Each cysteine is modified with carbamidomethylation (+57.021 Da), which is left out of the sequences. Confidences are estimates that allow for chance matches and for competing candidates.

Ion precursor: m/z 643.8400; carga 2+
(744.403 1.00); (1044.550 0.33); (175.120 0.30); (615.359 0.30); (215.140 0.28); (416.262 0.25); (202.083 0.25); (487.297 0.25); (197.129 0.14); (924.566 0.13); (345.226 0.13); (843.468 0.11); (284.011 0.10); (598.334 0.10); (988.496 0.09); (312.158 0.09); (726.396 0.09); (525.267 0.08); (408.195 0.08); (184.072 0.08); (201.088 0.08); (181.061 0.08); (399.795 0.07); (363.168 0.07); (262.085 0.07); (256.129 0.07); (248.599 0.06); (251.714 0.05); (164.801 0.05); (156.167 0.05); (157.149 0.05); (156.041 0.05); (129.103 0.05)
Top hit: ELSNVEQAAGLR
Certainty: firm, 99%
PTMs: none; Chemical formula: C53H91N17O20; Monoisotopic mass: 1285.6626 Da; Precursor mass error: +2.2 ppm; Share of listed intensity explained: 73%; Species: Homo sapiens; Stretches of unproven order: E1-L2, S3-N4, G10-L11
Matched peaks:
  175.12 y1
  345.23 y3
  416.26 y4
  487.30 y5
  615.36 y6
  744.40 y7
  843.47 y8
  1044.55 y10
  598.33 y6-NH3
  726.40 y7-H2O
  312.16 b3-H2O
  525.27 b5-H2O
  215.14 a2
  184.07 internal SN-H2O
  202.08 internal SN

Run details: The sample was obtained from Homo sapiens. Which fragmentation method? HCD.